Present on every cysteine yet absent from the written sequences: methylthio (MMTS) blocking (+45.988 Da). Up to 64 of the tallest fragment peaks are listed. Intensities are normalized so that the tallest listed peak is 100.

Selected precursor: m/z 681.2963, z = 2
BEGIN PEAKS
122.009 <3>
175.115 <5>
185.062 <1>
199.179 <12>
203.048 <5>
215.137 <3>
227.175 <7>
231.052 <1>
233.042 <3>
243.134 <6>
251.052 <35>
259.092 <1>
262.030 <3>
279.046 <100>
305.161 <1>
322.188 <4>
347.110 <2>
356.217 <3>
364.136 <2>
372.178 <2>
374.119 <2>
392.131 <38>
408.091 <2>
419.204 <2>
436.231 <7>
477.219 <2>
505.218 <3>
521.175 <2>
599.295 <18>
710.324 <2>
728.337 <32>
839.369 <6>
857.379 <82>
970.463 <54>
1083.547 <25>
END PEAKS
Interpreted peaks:
322.188	y2
436.231	y3
599.295	y4
728.337	y5
857.379	y6
970.463	y7
1083.547	y8
279.046	b2
392.131	b3
505.218	b4
305.161	y2-NH3
419.204	y3-NH3
710.324	y5-H2O
839.369	y6-H2O
477.219	y7-NH3++
374.119	b3-H2O
122.009	a1
251.052	a2
364.136	a3
199.179	int(LL-CO)
227.175	int(LL)
243.134	int(EL)
259.092	int(EE)
356.217	int(ELL)
372.178	int(LEE)
Candidate sequences:
1) CELLEEYNFR (99%)
Chemical formula: C59H88N14O19S2 | Calculated monoisotopic mass: 1360.5792 Da | Matched intensity: 95% | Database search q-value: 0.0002 | Organism: Heligmosomoides polygyrus | Observed mass: 1360.578 Da | Order not shown by the fragments: C1-E2, F9-R10

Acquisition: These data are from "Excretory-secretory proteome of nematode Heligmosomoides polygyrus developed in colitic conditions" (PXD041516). Sample from Heligmosomoides polygyrus bakeri. Sample details: material: excretory-secretory products; time: L4 stage (6 days post infection). The proteins underwent trypsin digestion. Measurements were performed with LTQ Orbitrap Elite as the instrument.